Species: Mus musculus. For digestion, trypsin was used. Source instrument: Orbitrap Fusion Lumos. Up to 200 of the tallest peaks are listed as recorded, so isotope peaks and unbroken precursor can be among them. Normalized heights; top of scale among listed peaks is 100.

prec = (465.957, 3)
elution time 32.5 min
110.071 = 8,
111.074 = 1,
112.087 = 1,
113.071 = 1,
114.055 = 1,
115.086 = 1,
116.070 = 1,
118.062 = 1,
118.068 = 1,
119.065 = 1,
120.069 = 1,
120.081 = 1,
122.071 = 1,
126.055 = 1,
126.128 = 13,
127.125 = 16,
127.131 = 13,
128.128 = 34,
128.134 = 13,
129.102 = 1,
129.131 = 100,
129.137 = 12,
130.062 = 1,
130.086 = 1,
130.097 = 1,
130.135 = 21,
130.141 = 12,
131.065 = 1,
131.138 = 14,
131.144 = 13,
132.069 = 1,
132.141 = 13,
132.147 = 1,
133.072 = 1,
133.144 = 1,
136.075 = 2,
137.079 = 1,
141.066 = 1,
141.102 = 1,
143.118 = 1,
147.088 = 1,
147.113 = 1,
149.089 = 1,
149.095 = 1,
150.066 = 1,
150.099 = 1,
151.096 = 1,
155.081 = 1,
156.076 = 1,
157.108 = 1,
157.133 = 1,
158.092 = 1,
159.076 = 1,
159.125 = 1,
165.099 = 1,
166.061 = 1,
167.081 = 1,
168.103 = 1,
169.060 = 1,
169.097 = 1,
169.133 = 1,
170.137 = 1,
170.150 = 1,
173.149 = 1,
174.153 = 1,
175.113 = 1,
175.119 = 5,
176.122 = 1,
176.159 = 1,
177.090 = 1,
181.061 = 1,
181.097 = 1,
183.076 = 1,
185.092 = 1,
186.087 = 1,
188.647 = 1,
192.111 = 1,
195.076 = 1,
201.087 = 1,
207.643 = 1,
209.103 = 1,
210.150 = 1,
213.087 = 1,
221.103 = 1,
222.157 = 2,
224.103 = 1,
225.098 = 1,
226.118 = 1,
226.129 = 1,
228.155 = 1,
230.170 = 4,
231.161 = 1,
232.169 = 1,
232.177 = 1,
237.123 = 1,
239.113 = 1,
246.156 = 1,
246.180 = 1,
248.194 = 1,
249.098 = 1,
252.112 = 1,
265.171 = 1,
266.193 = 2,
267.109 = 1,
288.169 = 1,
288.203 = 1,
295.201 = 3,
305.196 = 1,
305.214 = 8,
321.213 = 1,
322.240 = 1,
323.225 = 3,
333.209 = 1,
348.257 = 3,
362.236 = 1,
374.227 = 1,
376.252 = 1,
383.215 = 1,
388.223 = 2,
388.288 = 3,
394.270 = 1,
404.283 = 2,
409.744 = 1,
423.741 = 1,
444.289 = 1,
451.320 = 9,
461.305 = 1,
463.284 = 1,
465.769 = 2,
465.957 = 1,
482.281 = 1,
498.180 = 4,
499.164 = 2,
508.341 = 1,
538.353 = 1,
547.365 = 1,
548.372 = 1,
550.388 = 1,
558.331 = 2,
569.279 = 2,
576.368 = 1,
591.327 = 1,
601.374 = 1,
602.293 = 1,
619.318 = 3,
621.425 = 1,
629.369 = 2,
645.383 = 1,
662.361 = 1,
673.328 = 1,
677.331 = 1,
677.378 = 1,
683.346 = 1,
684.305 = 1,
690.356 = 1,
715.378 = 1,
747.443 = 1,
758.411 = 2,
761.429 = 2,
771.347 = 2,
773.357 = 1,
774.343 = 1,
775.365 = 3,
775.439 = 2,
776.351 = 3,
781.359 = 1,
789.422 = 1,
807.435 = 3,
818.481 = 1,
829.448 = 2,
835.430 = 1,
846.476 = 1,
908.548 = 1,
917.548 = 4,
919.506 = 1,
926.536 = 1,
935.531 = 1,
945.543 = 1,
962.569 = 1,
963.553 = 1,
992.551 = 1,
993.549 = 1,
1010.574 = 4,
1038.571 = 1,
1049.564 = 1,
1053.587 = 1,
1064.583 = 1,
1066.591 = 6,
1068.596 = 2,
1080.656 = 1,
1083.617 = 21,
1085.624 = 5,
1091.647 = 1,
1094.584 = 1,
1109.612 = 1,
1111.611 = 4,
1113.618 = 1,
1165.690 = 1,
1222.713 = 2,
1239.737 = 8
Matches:
1. [TMTpro]-RNAEAVK[TMTpro] 85%
2. none of these 15%
PTMs: a TMTpro tag on the N-terminus and a TMTpro tag on K7; Chemical formula: C48[13C]14H108N14[15N]4O17; Calculated monoisotopic mass: 1394.8491 Da; Intensity explained: 62%; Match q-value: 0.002
Labelled peaks: imm(R-NH3) at 112.09, reporter ion at 126.13, reporter ion at 127.13, reporter ion at 127.13, reporter ion at 128.13, reporter ion at 128.13, reporter ion at 129.13, reporter ion at 129.14, reporter ion at 130.14, reporter ion at 130.14, reporter ion at 131.14, reporter ion at 131.14, reporter ion at 132.14, reporter ion at 132.15, reporter ion at 133.14, b1++ at 231.16, tag ion at 305.21, b4++ at 388.22, b5++ at 423.74, y1 at 451.32, parent+++ at 465.96, a2 at 547.37, y2 at 550.39, b2-NH3 at 558.33, y3 at 621.43, b3-NH3 at 629.37, a4 at 747.44, b4-NH3 at 758.41, b4 at 775.44, a5 at 818.48, b5-NH3 at 829.45, b5 at 846.48, a6 at 917.55, b6 at 945.54